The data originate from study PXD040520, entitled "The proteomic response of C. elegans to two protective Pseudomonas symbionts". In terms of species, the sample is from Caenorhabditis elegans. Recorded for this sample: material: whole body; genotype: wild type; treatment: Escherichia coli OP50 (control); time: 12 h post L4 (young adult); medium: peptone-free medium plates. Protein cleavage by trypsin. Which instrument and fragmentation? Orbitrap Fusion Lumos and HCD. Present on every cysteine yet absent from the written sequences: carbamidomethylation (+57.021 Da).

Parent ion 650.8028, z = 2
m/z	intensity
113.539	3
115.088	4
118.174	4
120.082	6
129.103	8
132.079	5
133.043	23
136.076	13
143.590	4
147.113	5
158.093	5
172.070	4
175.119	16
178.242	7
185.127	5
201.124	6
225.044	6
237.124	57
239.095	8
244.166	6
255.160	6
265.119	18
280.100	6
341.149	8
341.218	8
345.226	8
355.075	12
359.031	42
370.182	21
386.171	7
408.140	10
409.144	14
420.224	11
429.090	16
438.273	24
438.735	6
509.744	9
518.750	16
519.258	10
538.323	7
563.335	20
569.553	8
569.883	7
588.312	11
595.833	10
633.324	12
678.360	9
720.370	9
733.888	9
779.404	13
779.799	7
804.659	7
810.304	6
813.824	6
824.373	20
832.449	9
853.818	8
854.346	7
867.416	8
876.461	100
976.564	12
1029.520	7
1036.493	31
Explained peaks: y1 at 175.12, y3 at 345.23, y5 at 563.34, y6 at 678.36, y7 at 779.40, y8 at 876.46, y8++ at 438.74, y9 at 1036.49, y9++ at 518.75, b2 at 265.12, y1-NH3 at 158.09, y9-H2O++ at 509.74, a2 at 237.12, Imm-F at 120.08, Imm-C(cam) at 133.04, Imm-Y at 136.08
Likeliest peptide: TYCPTDFAAVR - 99%
Modified residues: only the fixed ones
Chemical formula: C57H85N15O18S
Calculated monoisotopic mass: 1299.5918 Da
Precursor mass error: -0.6 ppm
Matched intensity: 44%
Bond coverage: 7 of 10
Measured neutral mass: 1299.591 Da